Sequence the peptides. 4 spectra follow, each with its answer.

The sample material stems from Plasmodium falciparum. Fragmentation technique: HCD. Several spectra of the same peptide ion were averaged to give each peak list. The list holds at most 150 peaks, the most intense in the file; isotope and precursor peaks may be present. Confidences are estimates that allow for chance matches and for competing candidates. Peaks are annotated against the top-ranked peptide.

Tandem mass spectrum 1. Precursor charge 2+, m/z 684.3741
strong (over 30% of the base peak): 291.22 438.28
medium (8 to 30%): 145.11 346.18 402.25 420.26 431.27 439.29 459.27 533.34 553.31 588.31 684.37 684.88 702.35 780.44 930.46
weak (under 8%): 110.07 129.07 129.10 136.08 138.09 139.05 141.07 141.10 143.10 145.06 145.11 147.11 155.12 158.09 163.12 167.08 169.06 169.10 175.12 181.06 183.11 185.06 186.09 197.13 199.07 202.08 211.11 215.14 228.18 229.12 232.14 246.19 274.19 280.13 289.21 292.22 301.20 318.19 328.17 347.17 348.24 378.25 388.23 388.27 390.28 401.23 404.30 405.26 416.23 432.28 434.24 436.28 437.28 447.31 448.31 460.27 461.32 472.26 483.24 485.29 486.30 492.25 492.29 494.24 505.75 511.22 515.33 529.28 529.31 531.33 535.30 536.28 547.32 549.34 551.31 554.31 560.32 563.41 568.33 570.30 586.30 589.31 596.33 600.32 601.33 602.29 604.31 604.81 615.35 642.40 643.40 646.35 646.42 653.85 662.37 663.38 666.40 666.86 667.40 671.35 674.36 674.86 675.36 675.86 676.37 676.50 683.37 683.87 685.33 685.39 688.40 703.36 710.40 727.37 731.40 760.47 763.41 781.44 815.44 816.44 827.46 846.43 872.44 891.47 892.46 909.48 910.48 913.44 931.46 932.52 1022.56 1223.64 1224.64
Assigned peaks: y1 +K(itraq4) = 291.22, y2 +F = 438.28, y3 +D = 553.31, y4 +I = 666.40, y5 +N = 780.44, y6 +E = 909.48, y7 +L = 1022.56, b1 +(itraq4)-S = 232.14, b2 +N = 346.18, b3 +L = 459.27, b4 +E = 588.31, b5 +N = 702.35, b6 +I = 815.44, b7 +D = 930.46, y1-NH3 = 274.19, y3-H2O = 535.30, y3-NH3 = 536.28, y5-NH3 = 763.41, y6-H2O = 891.47, b2-H2O = 328.17, b4-H2O = 570.30, b7-NH3 = 913.44, a2 = 318.19, a3 = 431.27, a4 = 560.32, a5 = 674.36, precursor-H2O²⁺ = 675.36, precursor-NH3²⁺ = 675.86, precursor²⁺ = 684.37, ID internal = 229.12, whole tag = 145.11, y1+i = 292.22, a3+i = 432.28, y2+i = 439.29, b3+i = 460.27, y3+i = 554.31, b4+i = 589.31, y4+i = 667.40, precursor-NH3²⁺+i = 676.37, precursor²⁺+i = 684.88, precursor²⁺+2i = 685.39, b5+i = 703.36, y5+i = 781.44, b6+i = 816.44, y6-H2O+i = 892.46, y6+i = 910.48, b7+i = 931.46
Assignment: (itraq4)-SNLENIDFK(itraq4)
Probability correct: 0.99
Competing matches: none
Modified residues: an iTRAQ 4-plex tag on the N-terminus and an iTRAQ 4-plex tag on K9; Formula: C55[13C]6H98N14[15N]2O19

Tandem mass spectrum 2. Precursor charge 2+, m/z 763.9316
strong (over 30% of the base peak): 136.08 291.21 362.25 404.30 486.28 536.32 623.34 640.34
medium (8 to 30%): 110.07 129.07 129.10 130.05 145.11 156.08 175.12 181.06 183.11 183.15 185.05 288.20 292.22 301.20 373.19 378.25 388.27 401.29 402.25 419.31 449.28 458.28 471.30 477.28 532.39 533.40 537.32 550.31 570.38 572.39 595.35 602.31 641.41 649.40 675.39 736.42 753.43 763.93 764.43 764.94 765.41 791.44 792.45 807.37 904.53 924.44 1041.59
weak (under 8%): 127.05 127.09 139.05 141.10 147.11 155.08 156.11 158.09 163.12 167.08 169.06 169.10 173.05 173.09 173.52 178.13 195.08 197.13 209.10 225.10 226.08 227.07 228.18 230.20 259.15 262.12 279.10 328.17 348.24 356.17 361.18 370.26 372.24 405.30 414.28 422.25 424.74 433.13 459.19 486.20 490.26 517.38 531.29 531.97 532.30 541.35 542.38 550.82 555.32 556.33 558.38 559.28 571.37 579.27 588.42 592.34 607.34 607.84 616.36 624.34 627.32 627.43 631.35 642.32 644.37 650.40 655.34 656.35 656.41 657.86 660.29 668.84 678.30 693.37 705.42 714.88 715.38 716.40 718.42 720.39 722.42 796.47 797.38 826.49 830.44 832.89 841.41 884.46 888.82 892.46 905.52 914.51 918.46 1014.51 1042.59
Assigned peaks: y1 +R = 175.12, y2 +I = 288.20, y3 +L = 401.29, y5 +NE = 644.37, y6 +F = 791.44, y7 +I = 904.53, y8 +H = 1041.59, b1 +(itraq4)-N = 259.15, b2 +N = 373.19, b3 +L = 486.28, b4 +H = 623.34, b5 +I = 736.42, y1-NH3 = 158.09, b2-NH3 = 356.17, b5-H2O = 718.42, b7-H2O²⁺ = 490.26, a3 = 458.28, a4 = 595.35, precursor²⁺ = 763.93, imm. H = 110.07, whole tag = 145.11, b4+i = 624.34, precursor²⁺+i = 764.43, precursor²⁺+2i = 764.94, y6+i = 792.45, y7+i = 905.52, y8+i = 1042.59
Assignment: (itraq4)-NNLHIFNELIR
Probability correct: 0.99
Competing matches: none
Modified residues: an iTRAQ 4-plex tag on the N-terminus; Formula: C66[13C]3H111N20[15N]O18

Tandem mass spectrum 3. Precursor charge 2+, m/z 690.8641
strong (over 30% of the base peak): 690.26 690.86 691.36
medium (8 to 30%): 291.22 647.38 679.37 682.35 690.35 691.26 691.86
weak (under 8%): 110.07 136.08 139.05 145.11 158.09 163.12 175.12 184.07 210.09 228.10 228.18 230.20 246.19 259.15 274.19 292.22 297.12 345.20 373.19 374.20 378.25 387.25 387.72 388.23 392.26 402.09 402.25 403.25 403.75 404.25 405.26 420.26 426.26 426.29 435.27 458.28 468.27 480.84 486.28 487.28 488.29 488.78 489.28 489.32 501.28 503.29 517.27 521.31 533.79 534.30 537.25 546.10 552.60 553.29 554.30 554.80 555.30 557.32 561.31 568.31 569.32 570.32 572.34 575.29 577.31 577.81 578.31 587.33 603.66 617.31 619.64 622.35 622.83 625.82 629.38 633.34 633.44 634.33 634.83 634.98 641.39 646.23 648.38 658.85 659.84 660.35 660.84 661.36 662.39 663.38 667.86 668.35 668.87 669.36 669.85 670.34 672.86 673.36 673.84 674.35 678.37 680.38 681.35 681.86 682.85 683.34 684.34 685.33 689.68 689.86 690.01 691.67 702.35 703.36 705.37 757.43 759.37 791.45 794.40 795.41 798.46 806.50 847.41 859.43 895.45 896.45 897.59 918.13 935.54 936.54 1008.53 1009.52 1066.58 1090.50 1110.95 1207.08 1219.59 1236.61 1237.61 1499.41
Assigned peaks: y1 +K(itraq4) = 291.22, y2 +E = 420.26, y3 +T = 521.31, y4 +T = 622.35, y5 +G = 679.37, y6 +D = 794.40, y7 +T = 895.45, y8 +I = 1008.53, b1 +(itraq4)-N = 259.15, b2 +N = 373.19, b3 +I = 486.28, b4 +T = 587.33, b5 +D = 702.35, b6 +G = 759.37, b9 +TTE = 1090.50, y1-NH3 = 274.19, y2-H2O = 402.25, y3-H2O = 503.29, y5-H2O = 661.36, b3-H2O = 468.27, b4-H2O = 569.32, b5-NH3 = 685.33, a2 = 345.20, a3 = 458.28, a5 = 674.35, precursor-H2O²⁺ = 681.86, precursor-NH3²⁺ = 682.35, precursor²⁺ = 690.86, whole tag = 145.11, y1+i = 292.22, b2+i = 374.20, y2-H2O+i = 403.25, b3+i = 487.28, b3+2i = 488.29, b4-H2O+i = 570.32, y5+i = 680.38, precursor-NH3²⁺+i = 682.85, precursor-NH3²⁺+2i = 683.34, precursor²⁺+i = 691.36, precursor²⁺+2i = 691.86, b5+i = 703.36, y6+i = 795.41, y7+i = 896.45, y8+i = 1009.52
Assignment: (itraq4)-NNITDGTTEK(itraq4)
Probability correct: 0.99
Competing matches: none
Modified residues: an iTRAQ 4-plex tag on the N-terminus and an iTRAQ 4-plex tag on K10; Formula: C51[13C]6H97N15[15N]2O22

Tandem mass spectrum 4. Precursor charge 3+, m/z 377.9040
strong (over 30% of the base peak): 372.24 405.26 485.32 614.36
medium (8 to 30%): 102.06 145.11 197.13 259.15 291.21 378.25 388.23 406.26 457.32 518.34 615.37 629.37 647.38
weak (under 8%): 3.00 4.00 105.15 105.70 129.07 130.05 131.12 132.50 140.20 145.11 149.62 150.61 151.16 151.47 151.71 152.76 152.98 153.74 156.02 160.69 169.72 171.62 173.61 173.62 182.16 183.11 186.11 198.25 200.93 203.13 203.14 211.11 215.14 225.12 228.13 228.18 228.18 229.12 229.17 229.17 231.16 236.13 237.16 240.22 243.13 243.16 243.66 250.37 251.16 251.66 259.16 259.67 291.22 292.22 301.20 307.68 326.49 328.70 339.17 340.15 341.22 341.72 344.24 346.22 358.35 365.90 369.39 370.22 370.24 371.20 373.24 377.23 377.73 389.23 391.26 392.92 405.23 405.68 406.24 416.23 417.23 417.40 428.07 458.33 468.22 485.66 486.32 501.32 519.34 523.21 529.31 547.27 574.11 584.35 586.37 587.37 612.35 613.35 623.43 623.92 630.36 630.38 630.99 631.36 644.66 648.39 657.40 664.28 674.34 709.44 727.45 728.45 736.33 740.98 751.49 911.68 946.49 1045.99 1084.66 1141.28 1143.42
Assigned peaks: y1 +K(itraq4) = 291.21, y2 +N = 405.26, y2²⁺ = 203.13, y3 +I = 518.34, y3²⁺ = 259.67, y4 +E = 647.38, b1 +(itraq4)-N = 259.15, b2 +L = 372.24, b3 +L = 485.32, b4 +E = 614.36, b5 +I = 727.45, y2-NH3 = 388.23, y3-NH3 = 501.32, y3-NH3²⁺ = 251.16, y4-H2O = 629.37, y4-NH3 = 630.36, b5-H2O = 709.44, a1 = 231.16, a2 = 344.24, a3 = 457.32, a4 = 586.37, LE-CO internal = 215.14, LE-H2O internal = 225.12, IN internal = 228.13, LE internal = 243.13, imm. E = 102.06, whole tag = 145.11, y3-NH3²⁺+i = 251.66, y1+i = 292.22, b2+i = 373.24, y2-NH3+i = 389.23, y2+i = 406.26, a3+i = 458.33, b3+i = 486.32, y3+i = 519.34, a4+i = 587.37, b4+i = 615.37, y4-H2O+i = 630.38, y4-NH3+i = 631.36, y4+i = 648.39, b5+i = 728.45
Assignment: (itraq4)-NLLEINK(itraq4)
Probability correct: 0.99
Competing matches: none
Modified residues: an iTRAQ 4-plex tag on the N-terminus and an iTRAQ 4-plex tag on K7; Formula: C45[13C]6H90N12[15N]2O14